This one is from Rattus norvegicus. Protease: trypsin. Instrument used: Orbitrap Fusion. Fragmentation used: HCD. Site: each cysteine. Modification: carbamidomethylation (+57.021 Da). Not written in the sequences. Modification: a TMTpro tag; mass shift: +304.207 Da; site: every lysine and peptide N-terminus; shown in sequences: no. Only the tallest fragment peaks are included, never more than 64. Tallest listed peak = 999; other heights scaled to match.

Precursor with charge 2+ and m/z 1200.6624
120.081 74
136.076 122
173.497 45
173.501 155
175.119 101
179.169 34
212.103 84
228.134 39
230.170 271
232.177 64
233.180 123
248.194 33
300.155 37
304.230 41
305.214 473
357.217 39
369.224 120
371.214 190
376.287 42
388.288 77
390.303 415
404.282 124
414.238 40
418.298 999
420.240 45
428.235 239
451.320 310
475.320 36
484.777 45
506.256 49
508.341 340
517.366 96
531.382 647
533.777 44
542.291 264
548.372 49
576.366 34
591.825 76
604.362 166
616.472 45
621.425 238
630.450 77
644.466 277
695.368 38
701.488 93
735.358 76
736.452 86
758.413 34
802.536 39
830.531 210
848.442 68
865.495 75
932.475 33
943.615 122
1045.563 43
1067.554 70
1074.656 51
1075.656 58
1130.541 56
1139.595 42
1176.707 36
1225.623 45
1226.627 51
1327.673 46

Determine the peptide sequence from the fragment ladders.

Precursor at m/z 1200.6624 and 2+, hence neutral mass 2399.310 Da.

Beginning at water plus a proton (19.018), read the y ions from the C-terminus:
y1 451.320: +432.302 = K(+304.21)
y2 508.341: +57.021 = G
y3 621.425: +113.084 = L/I
y4 736.452: +115.027 = D
y5 865.495: +129.043 = E
y7 1067.554: +202.059 = a gap consistent with A + M, or D + S
y9 1225.623: +158.069 = a gap consistent with A + S, or G + T
From the last y ion to the intact peptide (MH+): 1174.69 = a stretch that the mass alone does not identify

b series from the N-terminal end, starting value H+ (1.007):
b1 418.298: +417.291 = L/I with the terminal +304.21
b2 531.382: +113.084 = L/I
b3 644.466: +113.084 = L/I
b4 701.488: +57.022 = G
b5 830.531: +129.043 = E
b6 943.615: +113.084 = L/I
b7 1074.656: +131.041 = M

Given the precursor mass, the b ion at 1074.656 and the y ion at 1225.623 break bonds that are 101.05 apart: T

What the steps support is LLLGELMT<gap 158.069><gap 202.059>EDLGK; they leave the rest open. L is written for L/I.

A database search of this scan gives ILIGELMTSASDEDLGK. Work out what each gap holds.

158.069: SA, 158.069 by calculation
202.059: SD, 202.059 by calculation
Peptide mass: 2399.311 Da (calculated).

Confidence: firm
Peak identities: y1 +K = 451.320, y2 +G = 508.341, y3 +L = 621.425, y4 +D = 736.452, y5 +E = 865.495, y7 +SD = 1067.554, y9 +SA = 1225.623, b1 +I = 418.298, b2 +L = 531.382, b3 +I = 644.466, b4 +G = 701.488, b5 +E = 830.531, b6 +L = 943.615, b7 +M = 1074.656, a1 = 390.303, a3 = 616.472, a5 = 802.536, int(IGE) = 300.155, tag ion = 305.214, b7 isotope = 1075.656, y9 isotope = 1226.627